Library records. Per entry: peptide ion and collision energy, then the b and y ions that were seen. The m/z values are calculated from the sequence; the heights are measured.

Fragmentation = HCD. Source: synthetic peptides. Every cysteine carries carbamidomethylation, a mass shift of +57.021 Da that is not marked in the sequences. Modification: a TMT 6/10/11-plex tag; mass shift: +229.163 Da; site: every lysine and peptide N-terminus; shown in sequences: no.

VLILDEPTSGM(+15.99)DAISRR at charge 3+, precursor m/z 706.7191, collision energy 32
166.114 2 y2^2
175.119 20 y1
266.172 1 y4^2
301.690 100 y5^2
329.239 27 b1
331.220 2 y2
359.204 5 y6^2
418.252 3 y3
442.323 21 b2
461.232 3 y8^2
504.748 2 y9^2
555.272 1 y10^2
555.407 27 b3
602.373 8 y5
603.798 52 y11^2
668.320 80 y12^2
668.491 16 b4
725.833 4 y13^2
782.375 3 y14^2
783.518 89 b5
838.917 3 y15^2
895.459 9 y16^2
912.560 49 b6
972.519 4 b16^2
1110.661 2 b8
1254.714 2 b10
1516.777 3 b12

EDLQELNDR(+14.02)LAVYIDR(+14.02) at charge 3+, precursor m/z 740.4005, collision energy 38
189.135 100 y1
304.162 4 y2
359.213 11 b1
417.246 4 y3
474.240 35 b2
517.311 45 y8^2
574.825 3 y9^2
580.309 12 y4
587.324 15 b3
631.846 1 y10^2
678.852 5 b9^2
679.377 12 y5
688.388 17 y11^2
715.382 18 b4
735.393 6 b10^2
750.414 23 y6
752.910 2 y12^2
770.912 12 b11^2
816.939 3 y13^2
820.446 15 b12^2
844.425 21 b5
863.499 14 y7
873.481 19 y14^2
901.978 13 b13^2
930.994 7 y15^2
957.509 6 b6
958.520 6 b14^2
1016.033 23 b15^2
1071.552 3 b7
1186.579 8 b8

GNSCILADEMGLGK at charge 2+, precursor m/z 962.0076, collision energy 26
287.192 9 b1
376.276 29 y1
401.235 13 b2
433.297 55 y2
488.267 13 b3
546.381 14 y3
603.403 41 y4
648.297 25 b4
734.443 33 y5
761.381 43 b5
863.486 100 y6
874.465 52 b6
945.503 32 b7
978.513 34 y7
1049.550 52 y8
1060.529 89 b8
1162.634 38 y9
1189.572 25 b9
1275.718 11 y10
1320.613 19 b10
1377.634 10 b11
1435.749 6 y11
1490.718 16 b12
1522.781 5 y12

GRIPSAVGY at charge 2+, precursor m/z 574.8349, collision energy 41
182.081 100 y1
239.103 73 y2
287.192 7 b1
338.171 7 y3
370.734 90 b5^2
406.253 88 b6^2
443.293 56 b2
455.787 27 b7^2
484.298 29 b8^2
556.377 12 b3
593.293 24 y6
740.462 34 b5
811.499 71 b6
910.567 7 b7
967.589 12 b8

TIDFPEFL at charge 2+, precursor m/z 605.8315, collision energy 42
132.102 5 y1
279.170 11 y2
331.218 14 b1
444.302 8 b2
559.329 100 b3
706.397 40 b4
803.450 5 b5
932.493 11 b6

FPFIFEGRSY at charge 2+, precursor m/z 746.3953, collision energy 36
182.081 4 y1
269.113 8 y2
377.239 70 b1
425.214 2 y3
474.291 4 b2
482.236 33 y4
558.280 1 y9^2
611.278 4 y5
612.342 12 b8^2
621.360 28 b3
655.858 3 b9^2
734.444 29 b4
758.347 13 y6
871.431 10 y7
881.512 11 b5
1010.555 12 b6
1018.499 9 y8
1067.576 4 b7
1115.552 100 y9

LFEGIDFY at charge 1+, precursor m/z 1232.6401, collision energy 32
329.150 1 y2
343.254 32 b1
490.323 26 b2
619.365 41 b3
676.387 48 b4
789.471 24 b5
890.393 2 y7
904.498 100 b6
1051.566 18 b7

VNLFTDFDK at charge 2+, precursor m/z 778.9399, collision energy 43
329.239 58 b1
376.276 100 y1
443.282 93 b2
491.303 14 y2
556.366 37 b3
638.371 31 y3
703.434 15 b4
753.398 8 y4
804.482 4 b5
854.446 11 y5
919.509 16 b6
1001.514 7 y6
1066.577 1 b7
1114.598 2 y7
1181.604 5 b8
1228.641 5 y8

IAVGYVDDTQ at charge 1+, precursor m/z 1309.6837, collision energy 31
147.076 4 y1
248.124 3 y2
343.254 55 b1
363.151 2 y3
414.291 100 b2
478.178 2 y4
513.360 82 b3
570.381 64 b4
577.246 4 y5
733.445 87 b5
740.310 2 y6
797.331 1 y7
832.513 41 b6
896.400 2 y8
947.540 61 b7
967.437 4 y9
1062.567 89 b8
1163.615 20 b9